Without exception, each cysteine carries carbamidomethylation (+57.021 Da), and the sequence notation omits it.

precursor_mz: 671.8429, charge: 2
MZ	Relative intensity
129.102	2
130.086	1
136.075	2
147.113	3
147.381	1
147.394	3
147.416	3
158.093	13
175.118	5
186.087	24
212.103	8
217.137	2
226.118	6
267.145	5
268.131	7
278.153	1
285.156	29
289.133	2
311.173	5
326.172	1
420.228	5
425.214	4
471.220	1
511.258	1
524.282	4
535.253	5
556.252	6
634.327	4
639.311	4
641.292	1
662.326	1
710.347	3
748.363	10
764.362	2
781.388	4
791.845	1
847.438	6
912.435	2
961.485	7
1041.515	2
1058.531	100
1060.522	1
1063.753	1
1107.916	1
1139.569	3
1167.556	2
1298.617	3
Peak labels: {"y1 +K": 147.113, "y2 +M": 278.153, "y4 +AA": 420.228, "y5 +D": 535.253, "y6 +V": 634.327, "y7 +N": 748.363, "y8 +V": 847.438, "y9 +N": 961.485, "y10 +P": 1058.531, "b2 +NA": 186.087, "b3 +V": 285.156, "y1-H2O": 129.102, "y1-NH3": 130.086, "b3-H2O": 267.145, "b3-NH3": 268.131, "a2": 158.093, "internal-PN": 212.103, "internal-VPN": 311.173, "internal-PNVN": 425.214, "internal-PNVNV": 524.282, "internal-PNVNVD": 639.311}
Best match: NAVPNVNVDAAMK
ID confidence: secure
Elemental formula: C56H95N17O19S | Monoisotopic mass: 1341.6711 Da | Backbone bonds with an ion: 10 of 12 | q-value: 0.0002 | Protein's organism: Trichoplusia ni | Precursor neutral mass: 1341.671 Da

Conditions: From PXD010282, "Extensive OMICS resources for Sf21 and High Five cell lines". Species listed for the study: Spodoptera frugiperda and Trichoplusia ni. Sample details: strain: High Five; material: cells; extract: tryptic peptides, high pH reversed-phase prefractionated; method: MaxQuant Andromeda peak list, HCD FTMS. Digest: trypsin. Where isotope peaks gave a fragment's charge, it was converted to its singly charged m/z.